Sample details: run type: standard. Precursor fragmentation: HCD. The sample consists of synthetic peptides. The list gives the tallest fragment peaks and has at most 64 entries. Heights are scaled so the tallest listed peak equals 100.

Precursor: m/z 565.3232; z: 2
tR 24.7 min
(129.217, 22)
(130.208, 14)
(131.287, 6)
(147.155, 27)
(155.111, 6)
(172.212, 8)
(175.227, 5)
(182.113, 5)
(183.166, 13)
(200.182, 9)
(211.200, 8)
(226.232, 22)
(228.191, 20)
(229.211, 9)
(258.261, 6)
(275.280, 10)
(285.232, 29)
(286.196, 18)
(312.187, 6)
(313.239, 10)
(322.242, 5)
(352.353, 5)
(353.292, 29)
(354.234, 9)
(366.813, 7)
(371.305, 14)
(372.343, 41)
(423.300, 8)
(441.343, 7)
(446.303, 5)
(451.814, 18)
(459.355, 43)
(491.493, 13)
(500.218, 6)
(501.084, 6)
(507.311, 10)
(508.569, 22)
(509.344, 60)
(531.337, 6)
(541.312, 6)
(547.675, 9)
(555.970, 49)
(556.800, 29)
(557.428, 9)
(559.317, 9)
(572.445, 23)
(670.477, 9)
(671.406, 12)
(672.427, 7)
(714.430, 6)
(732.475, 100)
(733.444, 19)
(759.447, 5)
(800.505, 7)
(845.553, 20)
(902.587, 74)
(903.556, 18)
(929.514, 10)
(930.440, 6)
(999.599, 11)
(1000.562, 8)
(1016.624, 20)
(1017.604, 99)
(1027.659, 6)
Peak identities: 556.800 = parent-NH3 2+
ID: INGIC(cam)ISPKK (prob. 60%)